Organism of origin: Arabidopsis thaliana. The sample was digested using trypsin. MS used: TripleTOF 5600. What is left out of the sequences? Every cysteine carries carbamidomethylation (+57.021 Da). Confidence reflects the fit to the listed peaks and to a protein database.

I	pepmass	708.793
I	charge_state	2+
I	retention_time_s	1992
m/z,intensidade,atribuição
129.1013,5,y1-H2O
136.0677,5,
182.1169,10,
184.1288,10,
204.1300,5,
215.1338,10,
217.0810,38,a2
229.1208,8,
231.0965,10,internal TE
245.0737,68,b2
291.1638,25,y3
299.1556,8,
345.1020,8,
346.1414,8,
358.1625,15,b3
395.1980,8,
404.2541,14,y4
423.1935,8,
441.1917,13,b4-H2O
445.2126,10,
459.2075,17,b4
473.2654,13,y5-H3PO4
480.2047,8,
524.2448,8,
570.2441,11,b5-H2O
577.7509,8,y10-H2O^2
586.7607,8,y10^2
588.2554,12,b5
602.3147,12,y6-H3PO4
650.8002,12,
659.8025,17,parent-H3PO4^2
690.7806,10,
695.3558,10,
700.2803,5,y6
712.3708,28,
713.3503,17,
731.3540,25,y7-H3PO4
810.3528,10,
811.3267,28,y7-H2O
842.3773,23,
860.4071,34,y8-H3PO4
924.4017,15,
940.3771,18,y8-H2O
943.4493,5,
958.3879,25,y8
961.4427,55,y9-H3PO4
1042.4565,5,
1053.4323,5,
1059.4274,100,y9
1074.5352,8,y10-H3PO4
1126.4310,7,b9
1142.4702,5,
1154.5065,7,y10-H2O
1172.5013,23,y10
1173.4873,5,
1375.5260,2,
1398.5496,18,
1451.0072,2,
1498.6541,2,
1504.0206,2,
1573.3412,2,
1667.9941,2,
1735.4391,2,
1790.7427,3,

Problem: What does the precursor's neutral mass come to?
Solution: Take the m/z, subtract 1.00728, multiply what remains by 2, and you get 1415.571 Da.

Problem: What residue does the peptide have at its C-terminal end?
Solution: It is lysine (K).

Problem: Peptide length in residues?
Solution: It contains 12 residues.

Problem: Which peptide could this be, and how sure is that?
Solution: DELTEEES[+79.9663]LSGK (98%)

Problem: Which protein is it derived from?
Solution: Probable aquaporin PIP2-6 (PIP2-6, Q9ZV07), residues 4 to 15; the same sequence is also encoded elsewhere (other genes: 2).

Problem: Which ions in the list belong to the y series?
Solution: y3, y4, y6, y8, y9 and y10.

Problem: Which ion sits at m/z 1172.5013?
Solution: The peak at m/z 1172.5013 is assigned to y10, which represents the last 10 residues (LTEEESLSGK), charge 1+.